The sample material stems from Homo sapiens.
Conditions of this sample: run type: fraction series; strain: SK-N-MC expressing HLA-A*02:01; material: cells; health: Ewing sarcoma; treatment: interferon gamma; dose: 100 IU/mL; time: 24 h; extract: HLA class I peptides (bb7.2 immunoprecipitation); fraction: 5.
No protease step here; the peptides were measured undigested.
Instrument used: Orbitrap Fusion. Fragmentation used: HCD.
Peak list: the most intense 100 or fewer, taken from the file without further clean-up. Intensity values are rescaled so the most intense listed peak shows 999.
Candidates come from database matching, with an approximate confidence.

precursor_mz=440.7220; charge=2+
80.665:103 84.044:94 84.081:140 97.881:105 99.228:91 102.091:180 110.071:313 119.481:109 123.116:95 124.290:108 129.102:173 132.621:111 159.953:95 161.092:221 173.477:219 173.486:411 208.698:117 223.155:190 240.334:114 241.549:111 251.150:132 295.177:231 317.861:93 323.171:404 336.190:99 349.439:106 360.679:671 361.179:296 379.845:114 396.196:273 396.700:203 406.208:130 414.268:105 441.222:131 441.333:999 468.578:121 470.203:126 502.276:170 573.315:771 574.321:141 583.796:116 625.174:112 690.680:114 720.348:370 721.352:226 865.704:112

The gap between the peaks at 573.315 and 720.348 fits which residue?
The gap amounts to 147.033; the matching residue is methionine (M) with oxidation at residue mass 147.035.

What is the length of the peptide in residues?
9 residues.

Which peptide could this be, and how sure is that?
1) HLPPGAM[Oxidation]AA 99%

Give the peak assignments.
{"161.092": "y2+", "251.150": "b2+", "502.276": "b5+", "573.315": "b6+", "720.348": "b7+", "360.679": "b7++", "396.196": "b8++", "223.155": "a2+", "323.171": "internal PPGA", "470.203": "internal PPGAM[Oxidation]", "110.071": "imm. H", "361.179": "b7++ 13C", "396.700": "b8++ 13C", "574.321": "b6+ 13C", "721.352": "b7+ 13C"}

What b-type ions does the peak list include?
b2, b5, b6, b7 and b8.